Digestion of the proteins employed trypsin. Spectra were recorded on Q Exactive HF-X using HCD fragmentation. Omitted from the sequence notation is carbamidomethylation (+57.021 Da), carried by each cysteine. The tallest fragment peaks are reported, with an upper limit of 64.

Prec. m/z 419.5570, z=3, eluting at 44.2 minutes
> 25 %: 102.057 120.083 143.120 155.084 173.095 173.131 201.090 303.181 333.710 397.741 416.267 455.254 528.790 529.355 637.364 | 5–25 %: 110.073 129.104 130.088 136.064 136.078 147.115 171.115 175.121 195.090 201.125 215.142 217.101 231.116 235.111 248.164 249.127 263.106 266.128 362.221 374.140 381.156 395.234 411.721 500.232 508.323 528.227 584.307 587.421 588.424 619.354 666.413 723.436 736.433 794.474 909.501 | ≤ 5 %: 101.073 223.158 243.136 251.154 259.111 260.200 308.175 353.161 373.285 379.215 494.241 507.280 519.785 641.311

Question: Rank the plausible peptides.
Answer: AEFDAGHILGAR [99%]

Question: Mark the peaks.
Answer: [(102.057, "imm. E"), (110.073, "imm. H"), (120.083, "imm. F"), (143.120, "int LG-CO"), (171.115, "int LG"), (173.095, "a2"), (175.121, "y1"), (195.090, "int GH"), (201.090, "b2"), (223.158, "int HI-CO"), (235.111, "int FD-CO"), (251.154, "int HI"), (263.106, "int FD"), (266.128, "int AGH"), (303.181, "y3"), (308.175, "int GHI"), (333.710, "y6²⁺"), (362.221, "y7²⁺"), (379.215, "int AGHI"), (381.156, "int DAGH"), (397.741, "y8²⁺"), (416.267, "y4"), (455.254, "y9²⁺"), (519.785, "y10-H2O²⁺"), (528.790, "y10²⁺"), (529.355, "y5"), (584.307, "y11-H2O²⁺"), (666.413, "y6"), (723.436, "y7"), (794.474, "y8"), (909.501, "y9")]

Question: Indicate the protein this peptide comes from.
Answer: Rhodanese-like domain-containing protein (RAK27_06245, A0AAW9JP61, Carnobacterium maltaromaticum), residues 59 to 70.

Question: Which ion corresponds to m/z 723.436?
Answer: m/z 723.436, ion y7, the last 7 residues (GHILGAR), charge 1+.

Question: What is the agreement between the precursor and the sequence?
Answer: The computed m/z is 419.5509; the error is therefore +14.5 ppm.